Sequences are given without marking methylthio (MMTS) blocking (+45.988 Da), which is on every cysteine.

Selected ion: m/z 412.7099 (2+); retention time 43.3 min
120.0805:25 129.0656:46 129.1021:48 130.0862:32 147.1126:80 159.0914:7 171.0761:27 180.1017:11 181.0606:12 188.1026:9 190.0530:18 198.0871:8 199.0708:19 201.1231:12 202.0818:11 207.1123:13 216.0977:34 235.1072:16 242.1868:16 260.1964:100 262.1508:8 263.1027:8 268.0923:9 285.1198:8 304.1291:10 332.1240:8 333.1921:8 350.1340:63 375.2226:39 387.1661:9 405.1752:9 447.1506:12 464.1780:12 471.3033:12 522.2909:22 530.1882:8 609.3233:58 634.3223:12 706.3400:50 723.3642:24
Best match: TNSFDLK
Match probability: 0.99
Lower-ranked matches: none close
Calculated monoisotopic mass: 823.4076 Da
Explained intensity: 76%
Peaks accounted for: y1 147.1126, y2 260.1964, y3 375.2226, y4 522.2909, y5 609.3233, y6 723.3642, b2 216.0977, y1-H2O 129.1021, y1-NH3 130.0862, y2-H2O 242.1868, y6-NH3 706.3400, b2-H2O 198.0871, b2-NH3 199.0708, b3-H2O 285.1198, a2 188.1026, int. NS 202.0818, int. SF-CO 207.1123, int. SF 235.1072, int. FD 263.1027, int. SFD-H2O 332.1240, int. SFD 350.1340, int. NSFD 464.1780, Imm-F 120.0805

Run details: Source organism: Marchantia polymorpha. Enzyme used for proteolysis: trypsin. MS/MS on Orbitrap Exploris 480, fragmentation by HCD.